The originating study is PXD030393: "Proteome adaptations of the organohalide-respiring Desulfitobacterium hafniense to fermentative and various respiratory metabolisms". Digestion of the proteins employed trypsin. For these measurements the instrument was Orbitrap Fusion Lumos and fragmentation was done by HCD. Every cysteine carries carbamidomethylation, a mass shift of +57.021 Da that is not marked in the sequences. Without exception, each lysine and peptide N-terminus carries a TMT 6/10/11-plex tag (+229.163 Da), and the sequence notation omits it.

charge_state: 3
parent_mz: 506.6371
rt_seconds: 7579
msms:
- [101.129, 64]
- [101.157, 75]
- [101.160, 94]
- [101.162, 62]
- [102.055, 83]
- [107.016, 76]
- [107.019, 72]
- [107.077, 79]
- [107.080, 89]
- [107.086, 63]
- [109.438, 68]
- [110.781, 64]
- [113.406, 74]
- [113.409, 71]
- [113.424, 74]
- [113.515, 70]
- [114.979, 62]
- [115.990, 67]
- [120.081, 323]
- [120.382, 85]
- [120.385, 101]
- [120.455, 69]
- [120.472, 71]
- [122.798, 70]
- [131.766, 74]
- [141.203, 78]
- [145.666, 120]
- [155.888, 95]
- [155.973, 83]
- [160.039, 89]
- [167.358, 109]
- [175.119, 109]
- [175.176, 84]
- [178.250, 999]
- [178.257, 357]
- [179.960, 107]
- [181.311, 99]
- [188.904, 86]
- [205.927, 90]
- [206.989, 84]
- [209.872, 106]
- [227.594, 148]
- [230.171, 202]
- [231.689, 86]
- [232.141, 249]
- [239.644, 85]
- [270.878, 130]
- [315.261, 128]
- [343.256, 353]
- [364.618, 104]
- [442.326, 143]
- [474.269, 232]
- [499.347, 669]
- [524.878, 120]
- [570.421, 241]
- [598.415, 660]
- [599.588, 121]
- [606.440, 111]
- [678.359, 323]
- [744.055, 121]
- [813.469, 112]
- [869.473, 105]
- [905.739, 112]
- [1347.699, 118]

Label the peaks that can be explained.
102.055 -> Imm-E; 120.081 -> Imm-F; 175.119 -> y(1); 230.171 -> tag ion; 232.141 -> y(2); 315.261 -> a(1); 343.256 -> b(1); 442.326 -> b(2); 474.269 -> y(4); 499.347 -> b(3); 570.421 -> a(4); 598.415 -> b(4); 678.359 -> y(6)

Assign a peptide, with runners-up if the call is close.
LVGVLEGFLEGR (99%)

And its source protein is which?
aminodeoxychorismate synthase (Dhaf_4443, B8FVP6), residues 389 to 400.

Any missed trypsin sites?
No missed cleavages.

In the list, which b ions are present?
b1, b2, b3 and b4.